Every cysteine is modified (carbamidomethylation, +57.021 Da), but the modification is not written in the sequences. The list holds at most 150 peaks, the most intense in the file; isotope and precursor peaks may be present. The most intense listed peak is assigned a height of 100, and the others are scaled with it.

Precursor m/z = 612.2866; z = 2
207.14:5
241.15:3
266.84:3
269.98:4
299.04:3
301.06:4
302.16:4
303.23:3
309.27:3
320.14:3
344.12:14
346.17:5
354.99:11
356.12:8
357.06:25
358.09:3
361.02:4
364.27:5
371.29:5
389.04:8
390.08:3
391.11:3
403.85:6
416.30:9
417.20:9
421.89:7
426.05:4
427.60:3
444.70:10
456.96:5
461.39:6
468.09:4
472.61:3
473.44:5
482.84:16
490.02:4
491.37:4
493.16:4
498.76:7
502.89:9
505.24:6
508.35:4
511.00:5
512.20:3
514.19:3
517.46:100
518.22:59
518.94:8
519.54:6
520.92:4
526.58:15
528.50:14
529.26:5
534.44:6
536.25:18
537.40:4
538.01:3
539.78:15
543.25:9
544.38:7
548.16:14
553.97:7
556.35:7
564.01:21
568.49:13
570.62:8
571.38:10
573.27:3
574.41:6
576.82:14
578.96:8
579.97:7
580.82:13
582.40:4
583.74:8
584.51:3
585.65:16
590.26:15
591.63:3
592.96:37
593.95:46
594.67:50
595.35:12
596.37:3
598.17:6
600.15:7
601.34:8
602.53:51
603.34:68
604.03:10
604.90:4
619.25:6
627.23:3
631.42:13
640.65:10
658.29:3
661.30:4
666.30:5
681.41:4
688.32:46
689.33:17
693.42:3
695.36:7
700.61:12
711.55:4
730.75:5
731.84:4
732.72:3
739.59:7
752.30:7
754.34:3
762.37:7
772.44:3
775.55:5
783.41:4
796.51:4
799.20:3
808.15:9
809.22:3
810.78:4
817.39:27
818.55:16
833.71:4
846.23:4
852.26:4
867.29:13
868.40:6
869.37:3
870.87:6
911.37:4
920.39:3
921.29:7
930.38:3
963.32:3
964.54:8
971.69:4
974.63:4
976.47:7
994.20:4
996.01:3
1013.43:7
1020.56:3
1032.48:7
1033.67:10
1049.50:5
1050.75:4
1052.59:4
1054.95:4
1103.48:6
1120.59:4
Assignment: GDSFEGSQLQR
Posterior probability: 0.99
Runners-up: nothing close
Modified residues: none
Calculated monoisotopic mass: 1222.5578 Da
Share of listed intensity explained: 30%
Bonds covered: 8 of 10
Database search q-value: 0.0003
Organism: Ceratopteris richardii
Precursor neutral mass: 1222.559 Da
Peak assignments: 416.30: y3; 631.42: y5; 688.32: y6; 817.39: y7; 964.54: y8; 482.84: y8++; 583.74: y10++; 536.25: b5; 592.96: b6; 808.15: b8; 921.29: b9; 1049.50: b10; 517.46: y9-H2O++; 389.04: b4-H2O; 603.34: parent-H2O++; 537.40: b5 isotope; 689.33: y6 isotope; 809.22: b8 isotope; 818.55: y7 isotope

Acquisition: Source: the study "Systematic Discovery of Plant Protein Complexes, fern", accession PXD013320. Organism: Ceratopteris richardii. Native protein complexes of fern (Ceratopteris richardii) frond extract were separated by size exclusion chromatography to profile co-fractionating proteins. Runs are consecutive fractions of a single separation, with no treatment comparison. Experimental condition: run type: fraction series; material: frond extract; extract: native extract, size exclusion chromatography. The proteins had been digested by trypsin. Measured on Orbitrap Fusion. The fragment scans are low resolution (about ±0.5 m/z).